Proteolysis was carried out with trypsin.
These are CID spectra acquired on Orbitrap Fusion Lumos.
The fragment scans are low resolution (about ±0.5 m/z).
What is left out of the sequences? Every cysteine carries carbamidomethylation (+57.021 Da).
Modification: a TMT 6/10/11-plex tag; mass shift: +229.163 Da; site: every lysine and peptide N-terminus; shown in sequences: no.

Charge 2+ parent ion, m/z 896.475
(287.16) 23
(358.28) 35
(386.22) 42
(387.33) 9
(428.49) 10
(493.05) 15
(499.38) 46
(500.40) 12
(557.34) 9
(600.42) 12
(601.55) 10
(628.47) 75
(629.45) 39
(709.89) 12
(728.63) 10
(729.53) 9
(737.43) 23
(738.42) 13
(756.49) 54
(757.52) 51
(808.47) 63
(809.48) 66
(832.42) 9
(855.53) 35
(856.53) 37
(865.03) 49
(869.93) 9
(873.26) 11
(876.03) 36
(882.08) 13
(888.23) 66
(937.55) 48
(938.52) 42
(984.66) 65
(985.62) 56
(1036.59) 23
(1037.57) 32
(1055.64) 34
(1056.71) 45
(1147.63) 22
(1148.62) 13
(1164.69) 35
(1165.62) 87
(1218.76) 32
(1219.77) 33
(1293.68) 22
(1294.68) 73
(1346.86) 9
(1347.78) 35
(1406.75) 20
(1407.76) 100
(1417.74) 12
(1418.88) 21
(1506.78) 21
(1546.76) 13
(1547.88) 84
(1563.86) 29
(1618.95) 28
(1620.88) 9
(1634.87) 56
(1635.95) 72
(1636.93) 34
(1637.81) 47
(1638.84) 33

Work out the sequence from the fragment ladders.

Neutral mass 1790.935 Da (precursor m/z 896.475, 2+).

Stepping through the y ions from the C-terminus, beginning from water plus a proton (19.018):
y 737.43: +718.41 = residues left unassigned
y 808.47: +71.04 = A
y 937.55: +129.08 = E
y 1036.59: +99.04 = V
y 1164.69: +128.10 = Q
y 1293.68: +128.99 = E
y 1406.75: +113.07 = L/I
Last y ion to MH+: 385.19 = a gap that may be R, or G + V, after taking off the terminal +229.16 (this step gives no order)

Here is the b series, read from the N-terminus and starting from a proton (1.007):
b1 287.16: +286.15 = G with the terminal +229.16
b2 386.22: +99.06 = V
b3 499.38: +113.16 = L/I
b4 628.47: +129.09 = E
b5 756.49: +128.02 = Q
b6 855.53: +99.04 = V
b7 984.66: +129.13 = E
b8 1055.64: +70.98 = A
b9 1218.76: +163.12 = Y
b10 1346.86: +128.10 = Q
b11 1417.74: +70.88 = A
b12 1546.76: +129.02 = E
Mass difference, last b ion to MH+ minus H2O: 227.17 = a gap that may be A + R, or L/I + N, or Q + V (this step gives no order)

Sequence with mass gaps: GVLEQVEAYQAE{227.17}. L is written for L/I.

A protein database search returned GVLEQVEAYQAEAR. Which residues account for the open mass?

The gap of 227.17 is AR, calculated 227.138.
Its calculated mass is 1790.937 Da, and the precursor gives 1790.935.

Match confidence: 99%
Labelled peaks:
737.43	y6
808.47	y7
937.55	y8
1036.59	y9
1164.69	y10
1293.68	y11
1406.75	y12
287.16	b1
386.22	b2
499.38	b3
628.47	b4
756.49	b5
855.53	b6
984.66	b7
1055.64	b8
1218.76	b9
1346.86	b10
1417.74	b11
1546.76	b12
557.34	y5-NH3
1147.63	y10-NH3
358.28	a2
600.42	a4
728.63	a5
387.33	b2 iso1
500.40	b3 iso1
629.45	b4 iso1
1148.62	y10-NH3 iso1